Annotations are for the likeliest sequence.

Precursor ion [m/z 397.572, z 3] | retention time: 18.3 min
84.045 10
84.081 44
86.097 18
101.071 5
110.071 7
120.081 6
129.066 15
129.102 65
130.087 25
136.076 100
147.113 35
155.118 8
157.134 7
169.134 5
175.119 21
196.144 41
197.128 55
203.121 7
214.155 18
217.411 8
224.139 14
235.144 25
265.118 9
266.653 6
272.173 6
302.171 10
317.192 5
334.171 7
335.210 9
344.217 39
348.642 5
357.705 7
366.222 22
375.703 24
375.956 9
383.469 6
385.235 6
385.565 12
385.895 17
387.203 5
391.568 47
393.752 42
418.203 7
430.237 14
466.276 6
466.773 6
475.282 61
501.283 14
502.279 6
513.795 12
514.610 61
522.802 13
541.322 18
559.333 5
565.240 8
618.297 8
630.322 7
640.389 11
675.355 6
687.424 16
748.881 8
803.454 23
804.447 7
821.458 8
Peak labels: y1 147.113 | y6 687.424 | y6²⁺ 344.217 | y7²⁺ 393.752 | y8²⁺ 475.282 | y8³⁺ 317.192 | b9²⁺ 522.802 | y1-H2O 129.102 | y1-NH3 130.087 | y7-NH3²⁺ 385.235 | y8-NH3²⁺ 466.773 | b2-H2O 224.139 | b3-H2O 387.203 | b9-H2O²⁺ 513.795 | a1 101.071 | a2 214.155 | parent-H2O³⁺ 391.568 | Q-NH3 immonium 84.045 | K-NH3 immonium 84.081 | L/I immonium 86.097 | Y immonium 136.076
Interpretation: QIYVGRAQKK 0.90
Calculated mass: 1189.6931 Da | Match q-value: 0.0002 | Measured neutral mass: 1189.694 Da | Order not shown by the fragments: Q1-I2, G5-K9

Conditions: The biological source of the sample is Mus musculus. Sample details: strain: NRAS-mutated mouse melanoma cells; material: cultured melanoma cells; medium: HAM F-12 with 10% fetal bovine serum; extract: anti-ARAF immunoprecipitation, on-bead tryptic digest. The protease here was trypsin. Spectra from Q Exactive HF-X, fragmentation method HCD.